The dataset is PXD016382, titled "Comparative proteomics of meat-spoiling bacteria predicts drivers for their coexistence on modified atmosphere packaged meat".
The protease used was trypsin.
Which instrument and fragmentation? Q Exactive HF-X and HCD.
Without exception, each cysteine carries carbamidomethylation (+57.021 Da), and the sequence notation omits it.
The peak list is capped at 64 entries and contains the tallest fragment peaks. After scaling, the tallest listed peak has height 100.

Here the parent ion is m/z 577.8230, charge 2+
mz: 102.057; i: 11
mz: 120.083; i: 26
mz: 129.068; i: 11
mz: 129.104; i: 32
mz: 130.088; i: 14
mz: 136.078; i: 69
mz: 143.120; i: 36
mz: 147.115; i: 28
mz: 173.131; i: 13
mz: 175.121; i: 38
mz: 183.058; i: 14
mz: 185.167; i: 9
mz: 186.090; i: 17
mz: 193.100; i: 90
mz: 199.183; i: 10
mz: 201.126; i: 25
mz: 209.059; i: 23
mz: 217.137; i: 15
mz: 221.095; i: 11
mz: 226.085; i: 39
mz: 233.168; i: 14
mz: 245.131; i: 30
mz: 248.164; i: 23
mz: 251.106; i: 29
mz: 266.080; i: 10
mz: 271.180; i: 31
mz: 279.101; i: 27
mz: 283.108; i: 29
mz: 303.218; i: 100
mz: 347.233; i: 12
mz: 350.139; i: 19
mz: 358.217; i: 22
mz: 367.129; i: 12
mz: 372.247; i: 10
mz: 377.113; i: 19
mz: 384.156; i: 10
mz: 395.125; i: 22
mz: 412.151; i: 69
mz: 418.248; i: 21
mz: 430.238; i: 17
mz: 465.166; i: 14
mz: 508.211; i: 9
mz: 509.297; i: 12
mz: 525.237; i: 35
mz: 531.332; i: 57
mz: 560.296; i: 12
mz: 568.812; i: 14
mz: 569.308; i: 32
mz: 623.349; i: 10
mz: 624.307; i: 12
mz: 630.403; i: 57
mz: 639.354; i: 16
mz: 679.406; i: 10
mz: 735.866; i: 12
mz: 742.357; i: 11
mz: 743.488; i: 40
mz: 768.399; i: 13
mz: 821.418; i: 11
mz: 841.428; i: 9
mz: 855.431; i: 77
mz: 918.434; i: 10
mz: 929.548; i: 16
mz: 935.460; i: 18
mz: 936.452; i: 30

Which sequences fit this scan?
(pyro)-QNGELVLDKR
Conf.: confident

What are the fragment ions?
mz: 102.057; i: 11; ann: imm(E)
mz: 120.083; i: 26; ann: ?
mz: 129.068; i: 11; ann: ?
mz: 129.104; i: 32; ann: ?
mz: 130.088; i: 14; ann: ?
mz: 136.078; i: 69; ann: ?
mz: 143.120; i: 36; ann: ?
mz: 147.115; i: 28; ann: ?
mz: 173.131; i: 13; ann: ?
mz: 175.121; i: 38; ann: y1
mz: 183.058; i: 14; ann: ?
mz: 185.167; i: 9; ann: ?
mz: 186.090; i: 17; ann: ?
mz: 193.100; i: 90; ann: ?
mz: 199.183; i: 10; ann: ?
mz: 201.126; i: 25; ann: ?
mz: 209.059; i: 23; ann: b2-NH3
mz: 217.137; i: 15; ann: ?
mz: 221.095; i: 11; ann: ?
mz: 226.085; i: 39; ann: b2
mz: 233.168; i: 14; ann: ?
mz: 245.131; i: 30; ann: ?
mz: 248.164; i: 23; ann: ?
mz: 251.106; i: 29; ann: ?
mz: 266.080; i: 10; ann: b3-NH3
mz: 271.180; i: 31; ann: ?
mz: 279.101; i: 27; ann: ?
mz: 283.108; i: 29; ann: b3
mz: 303.218; i: 100; ann: y2
mz: 347.233; i: 12; ann: ?
mz: 350.139; i: 19; ann: ?
mz: 358.217; i: 22; ann: ?
mz: 367.129; i: 12; ann: ?
mz: 372.247; i: 10; ann: y6 2+
mz: 377.113; i: 19; ann: ?
mz: 384.156; i: 10; ann: a4
mz: 395.125; i: 22; ann: b4-NH3
mz: 412.151; i: 69; ann: b4
mz: 418.248; i: 21; ann: y3
mz: 430.238; i: 17; ann: ?
mz: 465.166; i: 14; ann: ?
mz: 508.211; i: 9; ann: b5-NH3
mz: 509.297; i: 12; ann: ?
mz: 525.237; i: 35; ann: b5
mz: 531.332; i: 57; ann: y4
mz: 560.296; i: 12; ann: ?
mz: 568.812; i: 14; ann: precursor-H2O 2+
mz: 569.308; i: 32; ann: precursor-NH3 2+
mz: 623.349; i: 10; ann: ?
mz: 624.307; i: 12; ann: b6
mz: 630.403; i: 57; ann: y5
mz: 639.354; i: 16; ann: ?
mz: 679.406; i: 10; ann: ?
mz: 735.866; i: 12; ann: ?
mz: 742.357; i: 11; ann: ?
mz: 743.488; i: 40; ann: y6
mz: 768.399; i: 13; ann: ?
mz: 821.418; i: 11; ann: ?
mz: 841.428; i: 9; ann: ?
mz: 855.431; i: 77; ann: ?
mz: 918.434; i: 10; ann: ?
mz: 929.548; i: 16; ann: y8
mz: 935.460; i: 18; ann: ?
mz: 936.452; i: 30; ann: ?
Probably mixed in: GAGISETYTVR [z=2] - b2 129.068, b3 186.090, y5 639.354, y6 768.399, y7 855.431